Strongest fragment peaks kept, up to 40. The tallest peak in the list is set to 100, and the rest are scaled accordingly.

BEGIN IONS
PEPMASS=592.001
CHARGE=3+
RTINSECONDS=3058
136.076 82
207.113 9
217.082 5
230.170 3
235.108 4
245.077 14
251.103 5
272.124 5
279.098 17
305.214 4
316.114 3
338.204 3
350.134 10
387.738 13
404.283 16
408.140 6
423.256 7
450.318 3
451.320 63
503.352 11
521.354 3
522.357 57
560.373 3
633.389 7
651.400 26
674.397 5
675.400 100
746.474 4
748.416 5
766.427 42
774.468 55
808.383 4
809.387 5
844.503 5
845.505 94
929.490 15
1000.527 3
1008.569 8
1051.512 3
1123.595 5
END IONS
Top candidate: [TMTpro]-VVGDVAYDEAK[TMTpro]
ID confidence: secure
Mods: a TMTpro tag on the N-terminus and a TMTpro tag on K11; Explained intensity: 93%; Backbone bonds with an ion: 10 of 10; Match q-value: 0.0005; From protein: C-1-tetrahydrofolate synthase, cytoplasmic (Mthfd1, Q922D8); Organism: Mus musculus; Residues whose order the peaks leave open: none
Matched peaks: Y immonium = 136.076, int. AY-28 = 207.113, int. DE-28 = 217.082, int. AY = 235.108, int. DE = 245.077, int. YD-28 = 251.103, int. VGD = 272.124, int. YD = 279.098, cleaved tag = 305.214, int. DEA = 316.114, int. AYD = 350.134, b1 = 404.283, int. YDE = 408.140, y1 = 451.320, b2 = 503.352, y2 = 522.357, b3 = 560.373, y3-18 = 633.389, y3 = 651.400, b4 = 675.400, a5 = 746.474, y4-18 = 748.416, y4 = 766.427, b5 = 774.468, b6 = 845.505, y5 = 929.490, y6 = 1000.527, b7 = 1008.569, b8 = 1123.595

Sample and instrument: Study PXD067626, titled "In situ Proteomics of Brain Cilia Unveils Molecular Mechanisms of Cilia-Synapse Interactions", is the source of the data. Organism of origin: Mus musculus. The sample: extract: streptavidin-enriched biotinylated proteins; fraction: fraction 4. Peptides were produced with trypsin as the protease. The spectra were recorded with HCD fragmentation.